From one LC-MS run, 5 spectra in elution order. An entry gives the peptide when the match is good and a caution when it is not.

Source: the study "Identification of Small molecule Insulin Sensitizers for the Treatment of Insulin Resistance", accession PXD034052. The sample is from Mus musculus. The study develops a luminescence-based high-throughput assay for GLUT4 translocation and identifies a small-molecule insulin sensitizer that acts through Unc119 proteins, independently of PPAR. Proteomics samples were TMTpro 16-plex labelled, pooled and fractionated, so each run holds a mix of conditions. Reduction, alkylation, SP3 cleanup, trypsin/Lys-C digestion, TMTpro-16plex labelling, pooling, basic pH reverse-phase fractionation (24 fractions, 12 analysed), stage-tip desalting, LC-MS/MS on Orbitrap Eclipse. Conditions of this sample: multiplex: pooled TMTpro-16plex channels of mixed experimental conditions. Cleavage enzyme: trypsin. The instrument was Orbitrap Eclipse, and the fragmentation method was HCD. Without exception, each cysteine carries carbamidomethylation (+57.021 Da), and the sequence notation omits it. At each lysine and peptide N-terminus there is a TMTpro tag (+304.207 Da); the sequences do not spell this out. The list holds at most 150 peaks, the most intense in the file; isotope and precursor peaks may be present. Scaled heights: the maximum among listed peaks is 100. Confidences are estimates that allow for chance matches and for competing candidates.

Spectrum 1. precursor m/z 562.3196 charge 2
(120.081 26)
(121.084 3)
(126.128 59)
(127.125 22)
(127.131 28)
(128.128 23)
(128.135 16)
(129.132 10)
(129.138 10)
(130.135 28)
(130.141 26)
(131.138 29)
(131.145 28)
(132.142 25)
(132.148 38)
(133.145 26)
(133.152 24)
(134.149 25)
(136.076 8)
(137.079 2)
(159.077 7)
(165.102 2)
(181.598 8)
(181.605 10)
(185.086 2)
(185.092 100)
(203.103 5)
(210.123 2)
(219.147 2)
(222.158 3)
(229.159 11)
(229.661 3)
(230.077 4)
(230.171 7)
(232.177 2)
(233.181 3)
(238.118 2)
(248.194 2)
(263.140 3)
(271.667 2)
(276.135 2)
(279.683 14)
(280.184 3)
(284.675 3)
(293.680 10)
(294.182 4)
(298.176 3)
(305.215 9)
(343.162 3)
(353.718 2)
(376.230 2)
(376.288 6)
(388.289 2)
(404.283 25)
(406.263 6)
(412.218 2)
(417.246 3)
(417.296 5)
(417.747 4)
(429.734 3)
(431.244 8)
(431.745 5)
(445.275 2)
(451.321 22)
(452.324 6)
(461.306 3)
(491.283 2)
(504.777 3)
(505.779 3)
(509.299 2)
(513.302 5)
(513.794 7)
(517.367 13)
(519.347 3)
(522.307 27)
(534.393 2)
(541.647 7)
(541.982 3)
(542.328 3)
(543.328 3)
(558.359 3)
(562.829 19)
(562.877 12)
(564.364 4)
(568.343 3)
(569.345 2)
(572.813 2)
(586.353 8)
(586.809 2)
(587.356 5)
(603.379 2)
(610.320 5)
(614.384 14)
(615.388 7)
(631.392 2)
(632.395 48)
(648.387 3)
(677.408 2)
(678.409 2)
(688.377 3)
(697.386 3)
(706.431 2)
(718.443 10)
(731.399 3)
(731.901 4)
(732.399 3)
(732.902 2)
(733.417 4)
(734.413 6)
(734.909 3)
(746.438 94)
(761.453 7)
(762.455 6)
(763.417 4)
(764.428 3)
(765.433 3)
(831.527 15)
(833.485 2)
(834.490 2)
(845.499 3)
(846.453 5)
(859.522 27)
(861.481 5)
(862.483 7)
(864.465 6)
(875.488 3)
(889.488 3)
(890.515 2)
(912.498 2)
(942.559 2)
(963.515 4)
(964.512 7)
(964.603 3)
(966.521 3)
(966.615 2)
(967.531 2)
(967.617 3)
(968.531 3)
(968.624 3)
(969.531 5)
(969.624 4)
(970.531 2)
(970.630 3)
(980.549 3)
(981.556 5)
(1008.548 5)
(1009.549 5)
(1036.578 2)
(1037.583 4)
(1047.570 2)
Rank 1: not identified

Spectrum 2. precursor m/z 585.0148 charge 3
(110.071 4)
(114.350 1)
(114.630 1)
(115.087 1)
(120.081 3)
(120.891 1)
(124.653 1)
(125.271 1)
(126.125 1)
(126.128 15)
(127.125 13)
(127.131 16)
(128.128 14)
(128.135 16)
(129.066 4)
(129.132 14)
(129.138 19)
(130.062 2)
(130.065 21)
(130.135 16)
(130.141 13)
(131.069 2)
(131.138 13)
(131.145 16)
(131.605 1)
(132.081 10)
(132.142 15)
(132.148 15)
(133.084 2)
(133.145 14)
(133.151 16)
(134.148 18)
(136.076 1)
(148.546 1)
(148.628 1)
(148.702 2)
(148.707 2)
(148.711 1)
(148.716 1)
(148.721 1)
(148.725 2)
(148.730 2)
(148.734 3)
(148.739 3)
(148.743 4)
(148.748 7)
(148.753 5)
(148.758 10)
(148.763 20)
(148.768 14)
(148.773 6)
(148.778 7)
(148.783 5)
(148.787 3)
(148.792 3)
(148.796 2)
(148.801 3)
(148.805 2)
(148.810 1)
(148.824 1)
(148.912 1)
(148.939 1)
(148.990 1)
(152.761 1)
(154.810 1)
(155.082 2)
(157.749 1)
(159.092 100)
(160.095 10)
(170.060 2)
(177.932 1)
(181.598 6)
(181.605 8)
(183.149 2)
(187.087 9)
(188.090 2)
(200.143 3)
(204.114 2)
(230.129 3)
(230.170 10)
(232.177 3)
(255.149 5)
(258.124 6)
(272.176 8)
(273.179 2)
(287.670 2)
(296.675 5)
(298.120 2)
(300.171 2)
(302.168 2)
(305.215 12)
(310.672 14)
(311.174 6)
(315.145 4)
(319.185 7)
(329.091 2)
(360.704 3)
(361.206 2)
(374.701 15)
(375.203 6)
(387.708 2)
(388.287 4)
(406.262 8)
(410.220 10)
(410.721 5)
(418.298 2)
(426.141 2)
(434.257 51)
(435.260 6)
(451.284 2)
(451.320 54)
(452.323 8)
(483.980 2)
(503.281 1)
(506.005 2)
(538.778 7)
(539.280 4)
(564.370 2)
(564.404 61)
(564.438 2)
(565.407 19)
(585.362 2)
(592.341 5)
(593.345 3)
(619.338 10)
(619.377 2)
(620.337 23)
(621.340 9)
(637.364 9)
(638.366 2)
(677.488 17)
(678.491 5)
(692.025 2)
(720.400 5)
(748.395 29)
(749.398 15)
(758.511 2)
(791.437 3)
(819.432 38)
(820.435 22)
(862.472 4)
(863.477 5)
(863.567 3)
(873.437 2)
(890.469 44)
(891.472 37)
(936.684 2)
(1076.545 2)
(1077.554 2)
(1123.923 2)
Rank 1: EWQAAWLLK
Probability: 99%
Chemical formula: C72[13C]14H131N15[15N]4O19 | Protein match: Deoxyribose-phosphate aldolase (Dera, Q91YP3)
Fragment matches: imm. W 159.09, y2+ 564.40, y1+ 451.32, b1+ 434.26, b5+ 890.47, b4+ 819.43, b5+ M+1 891.47, b3+ 748.40, b2+ 620.34, b4+ M+1 820.44, y2+ M+1 565.41, reporter ion 129.14, reporter ion 134.15, y3+ 677.49, reporter ion 128.14, reporter ion 127.13, reporter ion 131.15, reporter ion 130.14, reporter ion 133.15, reporter ion 126.13, b3+ M+1 749.40, reporter ion 132.15, reporter ion 132.14, reporter ion 133.15, reporter ion 128.13, reporter ion 129.13, reporter ion 131.14, reporter ion 130.14, reporter ion 127.13, whole tag 305.22, imm. W M+1 160.10, b2+ M+1 621.34, internal-WL-CO 272.18, y1+ M+1 452.32, a1+ 406.26, b1+ M+1 435.26, internal-AW 258.12, a3+ 720.40, y3+ M+1 678.49, a2+ 592.34, internal-WQ 315.15, a5+ 862.47, a2+ M+1 593.35, y4+ 863.57, a4+ 791.44, internal-AW-CO 230.13, b6+ 1076.55, b6+ M+1 1077.55, internal-WL 300.17, b5-NH3+ 873.44, internal-WL-CO M+1 273.18, reporter ion 126.13

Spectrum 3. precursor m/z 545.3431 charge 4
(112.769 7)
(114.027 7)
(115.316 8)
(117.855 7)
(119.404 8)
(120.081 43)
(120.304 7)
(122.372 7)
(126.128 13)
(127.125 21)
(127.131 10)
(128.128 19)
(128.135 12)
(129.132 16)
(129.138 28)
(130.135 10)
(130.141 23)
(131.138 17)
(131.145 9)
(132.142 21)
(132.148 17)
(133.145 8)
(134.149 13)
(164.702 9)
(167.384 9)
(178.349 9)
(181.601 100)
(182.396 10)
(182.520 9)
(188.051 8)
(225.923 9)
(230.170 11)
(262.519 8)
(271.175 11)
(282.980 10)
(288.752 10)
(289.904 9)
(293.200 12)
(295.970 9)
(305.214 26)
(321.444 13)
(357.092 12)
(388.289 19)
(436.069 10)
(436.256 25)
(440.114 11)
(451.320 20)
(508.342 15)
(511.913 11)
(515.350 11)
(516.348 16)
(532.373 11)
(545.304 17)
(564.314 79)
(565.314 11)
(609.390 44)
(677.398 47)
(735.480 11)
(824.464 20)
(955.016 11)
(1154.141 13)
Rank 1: MQIFVKTLTGK
Probability: 99%
Chemical formula: C82[13C]21H175N17[15N]6O24S
Fragment matches: b2+ 564.31, b3+ 677.40, y3+ 609.39, imm. F 120.08, reporter ion 129.14, whole tag 305.21, b1+ 436.26, reporter ion 130.14, reporter ion 127.13, reporter ion 132.14, y1+ 451.32, b4+ 824.46, reporter ion 128.13, reporter ion 132.15, reporter ion 131.14, reporter ion 129.13, y2+ 508.34, reporter ion 126.13, reporter ion 134.15, reporter ion 128.14, b2+ M+1 565.31, reporter ion 127.13, reporter ion 130.14, reporter ion 131.15, reporter ion 133.15

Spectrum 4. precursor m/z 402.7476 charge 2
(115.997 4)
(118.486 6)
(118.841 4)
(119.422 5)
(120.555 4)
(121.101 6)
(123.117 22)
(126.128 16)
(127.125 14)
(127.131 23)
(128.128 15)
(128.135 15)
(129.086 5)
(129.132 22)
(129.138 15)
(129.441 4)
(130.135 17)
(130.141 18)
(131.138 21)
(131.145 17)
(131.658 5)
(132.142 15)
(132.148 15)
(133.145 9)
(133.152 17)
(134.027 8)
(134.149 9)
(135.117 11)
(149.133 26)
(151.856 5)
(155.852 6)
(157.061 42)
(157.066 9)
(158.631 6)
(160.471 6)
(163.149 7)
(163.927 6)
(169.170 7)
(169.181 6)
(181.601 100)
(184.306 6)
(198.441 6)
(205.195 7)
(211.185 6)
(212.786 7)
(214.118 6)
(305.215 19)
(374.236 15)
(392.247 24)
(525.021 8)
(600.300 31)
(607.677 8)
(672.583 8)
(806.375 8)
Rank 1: none found

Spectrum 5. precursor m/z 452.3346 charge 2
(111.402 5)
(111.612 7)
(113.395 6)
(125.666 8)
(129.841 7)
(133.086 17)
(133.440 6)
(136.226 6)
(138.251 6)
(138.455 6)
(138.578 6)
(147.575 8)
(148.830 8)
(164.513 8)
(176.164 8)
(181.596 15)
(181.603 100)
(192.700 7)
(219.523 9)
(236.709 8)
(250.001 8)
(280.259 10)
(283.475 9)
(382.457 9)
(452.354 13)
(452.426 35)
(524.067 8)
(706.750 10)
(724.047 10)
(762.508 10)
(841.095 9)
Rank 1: not identified